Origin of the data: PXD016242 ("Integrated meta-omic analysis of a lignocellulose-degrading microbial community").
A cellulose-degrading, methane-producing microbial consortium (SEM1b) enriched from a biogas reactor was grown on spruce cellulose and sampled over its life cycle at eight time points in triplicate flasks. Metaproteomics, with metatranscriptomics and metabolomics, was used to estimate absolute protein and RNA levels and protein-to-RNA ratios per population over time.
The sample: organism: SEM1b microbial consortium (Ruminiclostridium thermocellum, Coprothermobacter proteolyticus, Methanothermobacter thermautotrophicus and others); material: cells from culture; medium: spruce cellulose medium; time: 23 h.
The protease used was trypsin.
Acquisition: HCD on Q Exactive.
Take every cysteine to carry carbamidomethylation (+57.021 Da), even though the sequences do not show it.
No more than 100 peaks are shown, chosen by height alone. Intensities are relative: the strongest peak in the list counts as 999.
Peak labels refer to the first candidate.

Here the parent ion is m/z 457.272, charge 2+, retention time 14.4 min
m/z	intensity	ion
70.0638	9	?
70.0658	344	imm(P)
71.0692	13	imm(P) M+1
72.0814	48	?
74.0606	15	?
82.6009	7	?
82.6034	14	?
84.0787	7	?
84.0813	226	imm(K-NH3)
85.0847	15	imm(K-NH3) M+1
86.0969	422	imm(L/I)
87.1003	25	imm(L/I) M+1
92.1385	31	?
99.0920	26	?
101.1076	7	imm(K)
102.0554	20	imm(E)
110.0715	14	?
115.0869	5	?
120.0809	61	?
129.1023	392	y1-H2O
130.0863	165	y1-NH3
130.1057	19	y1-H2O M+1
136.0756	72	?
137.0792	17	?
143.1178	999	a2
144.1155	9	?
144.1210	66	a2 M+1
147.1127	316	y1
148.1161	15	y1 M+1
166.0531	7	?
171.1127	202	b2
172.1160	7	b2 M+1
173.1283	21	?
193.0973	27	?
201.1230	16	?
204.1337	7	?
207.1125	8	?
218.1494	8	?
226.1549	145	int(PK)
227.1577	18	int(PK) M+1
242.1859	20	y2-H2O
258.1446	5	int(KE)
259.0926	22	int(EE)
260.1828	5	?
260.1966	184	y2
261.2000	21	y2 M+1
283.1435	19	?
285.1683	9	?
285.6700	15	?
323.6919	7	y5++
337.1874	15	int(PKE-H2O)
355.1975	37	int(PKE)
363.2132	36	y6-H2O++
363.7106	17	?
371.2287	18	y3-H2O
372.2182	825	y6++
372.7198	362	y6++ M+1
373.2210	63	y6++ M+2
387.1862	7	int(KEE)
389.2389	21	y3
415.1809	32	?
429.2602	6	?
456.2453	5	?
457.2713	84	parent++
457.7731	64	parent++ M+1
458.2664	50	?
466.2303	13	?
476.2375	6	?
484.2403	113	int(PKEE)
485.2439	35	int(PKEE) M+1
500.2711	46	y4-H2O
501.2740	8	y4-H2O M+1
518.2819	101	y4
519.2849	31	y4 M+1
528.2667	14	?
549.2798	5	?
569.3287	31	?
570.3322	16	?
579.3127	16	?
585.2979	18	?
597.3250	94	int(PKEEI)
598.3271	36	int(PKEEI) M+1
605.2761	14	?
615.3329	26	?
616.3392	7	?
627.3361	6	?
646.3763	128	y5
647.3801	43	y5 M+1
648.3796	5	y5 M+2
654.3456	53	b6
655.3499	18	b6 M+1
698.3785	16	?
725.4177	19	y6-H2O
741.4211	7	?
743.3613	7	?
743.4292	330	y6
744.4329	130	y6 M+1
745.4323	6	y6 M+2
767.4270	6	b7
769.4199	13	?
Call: GLPKEEIK (confidence 0.99)
Backbone bonds with an ion: 6 of 7 | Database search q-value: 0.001 | Source protein: Sugar-binding transport ATP-binding protein (COPRO5265_0369, B5Y7I8) | Stretches of unproven order: G1-L2